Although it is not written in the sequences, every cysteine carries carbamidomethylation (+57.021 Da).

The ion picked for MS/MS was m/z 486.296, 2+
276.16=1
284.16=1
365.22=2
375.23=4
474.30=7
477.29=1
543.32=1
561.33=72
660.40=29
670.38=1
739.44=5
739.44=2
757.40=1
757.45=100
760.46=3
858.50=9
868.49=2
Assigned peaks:
375.23 y3
474.30 y4
477.29 precursor-H2O++
543.32 y5-H2O
561.33 y5
660.40 y6
739.44 y7-H2O
757.45 y7
858.50 y8
Possible sequences:
1) ITPVSVVTR	99%
Calculated mass: 970.5811 Da
Cleavages seen: 6 of 8
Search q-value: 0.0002
Protein match: Acetyl-CoA acetyltransferase (CCNA_00938, A0A0H3C4Z7)
Position in protein: 203-211
Protein's organism: Caulobacter vibrioides
Measured neutral mass: 970.577 Da
Cleavage: one end was not made by the enzyme
Stretches of unproven order: V7-R9

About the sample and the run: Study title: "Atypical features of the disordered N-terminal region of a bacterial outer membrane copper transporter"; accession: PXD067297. The sample under study is from Caulobacter vibrioides NA1000. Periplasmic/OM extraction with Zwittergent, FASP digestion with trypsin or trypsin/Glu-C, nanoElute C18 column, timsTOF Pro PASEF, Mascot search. Experimental condition: strain: NA1000; medium: PYE. Protease for the digest: trypsin. Instrument used: timsTOF Pro.